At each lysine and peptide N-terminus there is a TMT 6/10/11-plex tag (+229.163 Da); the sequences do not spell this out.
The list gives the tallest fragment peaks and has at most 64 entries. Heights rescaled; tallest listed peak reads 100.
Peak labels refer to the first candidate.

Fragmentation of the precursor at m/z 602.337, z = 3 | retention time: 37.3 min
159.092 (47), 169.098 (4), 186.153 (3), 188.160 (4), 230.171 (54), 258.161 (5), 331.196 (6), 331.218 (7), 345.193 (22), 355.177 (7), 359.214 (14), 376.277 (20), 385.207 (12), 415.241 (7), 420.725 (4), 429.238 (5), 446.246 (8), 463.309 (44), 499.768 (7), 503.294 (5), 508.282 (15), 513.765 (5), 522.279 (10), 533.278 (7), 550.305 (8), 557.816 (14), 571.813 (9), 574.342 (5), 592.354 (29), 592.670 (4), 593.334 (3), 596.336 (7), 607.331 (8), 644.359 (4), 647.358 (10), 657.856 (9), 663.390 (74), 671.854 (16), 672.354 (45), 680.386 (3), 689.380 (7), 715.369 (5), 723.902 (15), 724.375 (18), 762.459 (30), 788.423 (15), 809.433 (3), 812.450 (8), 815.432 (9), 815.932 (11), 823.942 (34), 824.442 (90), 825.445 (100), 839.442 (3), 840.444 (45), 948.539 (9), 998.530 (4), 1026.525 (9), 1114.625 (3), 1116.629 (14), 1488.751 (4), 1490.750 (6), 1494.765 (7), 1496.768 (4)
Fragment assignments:
y4	663.39
cleaved tag	230.17
immonium W	159.09
b6-NH3	840.44
b4-NH3	672.35
y2	463.31
y5	762.46
y3	592.35
b4++	345.19
y1	376.28
b10++	671.85
y11++	723.90
b1	359.21
y8	1116.63
b5-NH3++	385.21
b7++	522.28
y6	948.54
b7-NH3	1026.53
b8++	571.81
y8-NH3++	550.31
b9++	607.33
b2	446.25
internal PAW	355.18
b3	533.28
precursor-H2O+++	596.34
a1	331.22
b4	689.38
b7-NH3++	513.77
b6++	429.24
b11++	715.37
y3-H2O	574.34
b6-NH3++	420.73
internal PA	169.10
y10++	680.39
Assignment: ESSRPAWVAESK
P(correct): 99%
Modified residues: only the fixed ones
Chemical formula: C74[13C]8H131N19[15N]2O24
Calculated monoisotopic mass: 1803.9885 Da
Share of listed intensity explained: 59%
Bonds covered: 10 of 11
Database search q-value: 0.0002
From protein: Microtubule-associated protein futsch (futsch, Q9W596)
Position in protein: 2755-2766
Stretches of unproven order: P5-A6

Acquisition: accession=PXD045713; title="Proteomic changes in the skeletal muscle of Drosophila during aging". The material is from Drosophila melanogaster. Sample details: run type: fraction series; strain: w1118; material: thorax (skeletal muscle), male; mixed conditions: age 1 week and 8 weeks; fraction: 15. Protein digestion was performed with trypsin. Fragmentation was carried out by HCD, with Orbitrap Fusion as the instrument.